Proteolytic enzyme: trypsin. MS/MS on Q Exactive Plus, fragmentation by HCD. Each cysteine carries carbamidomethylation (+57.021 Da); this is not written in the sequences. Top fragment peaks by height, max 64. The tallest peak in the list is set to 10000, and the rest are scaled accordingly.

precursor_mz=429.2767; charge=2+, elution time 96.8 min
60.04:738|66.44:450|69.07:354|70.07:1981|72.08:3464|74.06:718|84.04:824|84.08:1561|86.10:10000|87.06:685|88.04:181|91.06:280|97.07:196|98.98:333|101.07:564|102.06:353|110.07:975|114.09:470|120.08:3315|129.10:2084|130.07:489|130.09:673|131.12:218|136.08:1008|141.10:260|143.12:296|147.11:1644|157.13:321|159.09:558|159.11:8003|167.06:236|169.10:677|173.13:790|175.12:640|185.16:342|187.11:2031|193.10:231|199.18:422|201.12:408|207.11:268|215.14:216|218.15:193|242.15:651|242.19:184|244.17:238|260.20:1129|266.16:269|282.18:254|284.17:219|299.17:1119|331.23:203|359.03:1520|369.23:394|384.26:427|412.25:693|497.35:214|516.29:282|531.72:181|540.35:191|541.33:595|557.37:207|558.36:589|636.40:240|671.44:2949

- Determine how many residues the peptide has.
  Length: 8 residues.

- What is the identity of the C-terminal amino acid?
  Lysine [K].

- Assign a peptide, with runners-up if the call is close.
  SVLQGLLK
Probability: 90%

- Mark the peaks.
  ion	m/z
a1	60.04
immonium V	72.08
immonium Q-NH3	84.04
immonium K-NH3	84.08
immonium L/I	86.10
immonium Q	101.07
y1-H2O	129.10
y1-NH3	130.09
y1	147.11
a2	159.11
b2-H2O	169.10
b2	187.11
int. LQ	242.15
y2-H2O	242.19
y2	260.20
b3-H2O	282.18
int. LQG	299.17
int. LQGL	412.25
y5-NH3	541.33
y5	558.36
y6	671.44

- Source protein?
  Zinc finger MIZ domain-containing protein 1 (Zmiz1, Q6P1E1), residues 696 to 703 (shared; other genes: 1).